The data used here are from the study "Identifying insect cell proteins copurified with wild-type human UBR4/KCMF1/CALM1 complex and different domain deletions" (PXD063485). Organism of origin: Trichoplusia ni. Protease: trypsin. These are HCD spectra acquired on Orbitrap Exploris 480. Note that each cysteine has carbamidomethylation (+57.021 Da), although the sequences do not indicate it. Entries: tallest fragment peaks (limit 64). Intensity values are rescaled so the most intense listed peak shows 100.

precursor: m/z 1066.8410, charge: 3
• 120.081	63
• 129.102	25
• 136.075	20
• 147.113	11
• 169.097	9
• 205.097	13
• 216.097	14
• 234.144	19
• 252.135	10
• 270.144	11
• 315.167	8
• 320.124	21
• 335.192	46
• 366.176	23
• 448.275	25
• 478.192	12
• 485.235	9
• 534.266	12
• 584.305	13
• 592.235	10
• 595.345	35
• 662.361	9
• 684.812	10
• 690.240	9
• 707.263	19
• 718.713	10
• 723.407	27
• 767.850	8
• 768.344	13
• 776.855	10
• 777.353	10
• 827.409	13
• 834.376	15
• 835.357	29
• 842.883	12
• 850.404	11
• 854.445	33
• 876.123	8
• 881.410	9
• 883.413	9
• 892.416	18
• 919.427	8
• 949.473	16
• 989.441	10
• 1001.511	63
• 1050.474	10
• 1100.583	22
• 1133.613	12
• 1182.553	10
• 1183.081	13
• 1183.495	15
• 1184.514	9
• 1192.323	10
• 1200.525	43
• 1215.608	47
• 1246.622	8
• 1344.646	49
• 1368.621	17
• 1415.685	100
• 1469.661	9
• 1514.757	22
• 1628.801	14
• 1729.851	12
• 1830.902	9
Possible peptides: {"FGDSANDKPGPNPATTNVAEDVFMQFITSK": "very strong, 99%"}
Chemical formula: C140H212N36O48S
Calculated monoisotopic mass: 3197.4975 Da
Mass error: +1.1 ppm
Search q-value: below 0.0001
From protein: Eukaryotic translation initiation factor 3 subunit G (LOC113494963, A0A7E5VLY5)
Neutral mass: 3197.501 Da
Order not shown by the fragments: F1-G2, S4-A5, P9-G10, P11-N12, P13-A14
What each peak is:
• 120.081	63 F immonium
• 129.102	25 y1-18
• 136.075	20 n/a
• 147.113	11 y1
• 169.097	9 PA internal
• 205.097	13 b2
• 216.097	14 TN internal
• 234.144	19 y2
• 252.135	10 PGP internal
• 270.144	11 PAT internal
• 315.167	8 TNV internal
• 320.124	21 b3
• 335.192	46 y3
• 366.176	23 PGPN internal
• 448.275	25 y4
• 478.192	12 b5
• 485.235	9 PATTN internal
• 534.266	12 PGPNPA internal
• 584.305	13 PATTNV internal
• 592.235	10 b6
• 595.345	35 y5
• 662.361	9 n/a
• 684.812	10 b14^2
• 690.240	9 b7-17
• 707.263	19 b7
• 718.713	10 n/a
• 723.407	27 y6
• 767.850	8 n/a
• 768.344	13 n/a
• 776.855	10 b16-18^2
• 777.353	10 b16-17^2
• 827.409	13 n/a
• 834.376	15 b17-17^2
• 835.357	29 b8
• 842.883	12 b17^2
• 850.404	11 n/a
• 854.445	33 y7
• 876.123	8 n/a
• 881.410	9 n/a
• 883.413	9 b18-18^2
• 892.416	18 b18^2
• 919.427	8 b19-17^2
• 949.473	16 n/a
• 989.441	10 b10
• 1001.511	63 y8
• 1050.474	10 n/a
• 1100.583	22 y9
• 1133.613	12 n/a
• 1182.553	10 n/a
• 1183.081	13 n/a
• 1183.495	15 b12-17
• 1184.514	9 n/a
• 1192.323	10 n/a
• 1200.525	43 b12
• 1215.608	47 y10
• 1246.622	8 y23^2
• 1344.646	49 y11
• 1368.621	17 b14
• 1415.685	100 y12
• 1469.661	9 b15
• 1514.757	22 y13
• 1628.801	14 y14
• 1729.851	12 y15
• 1830.902	9 y16